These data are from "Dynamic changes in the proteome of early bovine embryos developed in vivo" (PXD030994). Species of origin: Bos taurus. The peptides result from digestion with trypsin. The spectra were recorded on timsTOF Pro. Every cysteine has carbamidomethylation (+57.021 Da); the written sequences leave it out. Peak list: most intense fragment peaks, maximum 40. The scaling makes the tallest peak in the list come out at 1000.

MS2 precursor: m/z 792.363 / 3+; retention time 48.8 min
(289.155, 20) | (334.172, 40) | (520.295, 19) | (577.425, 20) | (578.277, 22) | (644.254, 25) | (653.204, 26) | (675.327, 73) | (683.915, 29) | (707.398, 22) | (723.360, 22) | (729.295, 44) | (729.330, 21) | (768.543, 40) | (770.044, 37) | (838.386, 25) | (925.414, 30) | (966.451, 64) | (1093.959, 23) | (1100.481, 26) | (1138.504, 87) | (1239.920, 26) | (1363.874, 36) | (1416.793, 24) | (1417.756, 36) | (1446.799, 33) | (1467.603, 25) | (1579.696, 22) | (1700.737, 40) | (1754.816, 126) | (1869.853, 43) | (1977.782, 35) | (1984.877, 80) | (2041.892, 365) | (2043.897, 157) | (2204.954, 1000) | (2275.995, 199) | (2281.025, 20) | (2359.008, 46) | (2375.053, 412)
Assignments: 578.28 = y6; 675.33 = y7 +P; 1754.82 = y16; 1869.85 = y17 +D; 1984.88 = y18 +D; 2041.89 = y19 +G; 2204.95 = y20 +Y; 2276.00 = y21 +A; 1138.50 = y21 2+; 334.17 = b3 +VAY; 1700.74 = b15; 1093.96 = y20-H2O 2+; 2375.05 = p
Candidate sequences:
  VAYGDDGVTWTEYKDPGASESK	0.90
Calculated monoisotopic mass: 2374.0601 Da
Bond coverage: 8 of 21
Protein's organism: Bos taurus
Precursor neutral mass: 2374.067 Da
Order not shown by the fragments: G7-D15, G17-K22